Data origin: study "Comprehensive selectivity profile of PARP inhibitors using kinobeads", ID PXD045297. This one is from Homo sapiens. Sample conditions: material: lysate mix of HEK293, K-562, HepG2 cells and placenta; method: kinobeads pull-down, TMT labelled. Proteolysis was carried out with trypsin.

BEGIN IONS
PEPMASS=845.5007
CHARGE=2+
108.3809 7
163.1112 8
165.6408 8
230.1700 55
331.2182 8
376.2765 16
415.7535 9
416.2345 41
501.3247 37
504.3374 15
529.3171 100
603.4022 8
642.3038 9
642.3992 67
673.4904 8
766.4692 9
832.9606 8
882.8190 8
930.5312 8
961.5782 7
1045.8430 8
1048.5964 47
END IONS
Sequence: (tmt)-EGIIPANYVQK(tmt)
Probability: 99%
Modified residues: a TMT 6/10/11-plex tag on the N-terminus and a TMT 6/10/11-plex tag on K11; Elemental formula: C72[13C]8H130N16[15N]2O21; Calculated mass: 1688.9867 Da; Precursor mass error: +0.1 ppm; Explained intensity: 82%; Protein match: Tyrosine-protein kinase CSK (CSK, P41240); Taxon: Homo sapiens
Ions assigned: y1 376.2765, y2 504.3374, y3 603.4022, y4 766.4692, y7 1048.5964, b2 416.2345, b3 529.3171, b4 642.3992, a1 331.2182, a3 501.3247, whole tag 230.1700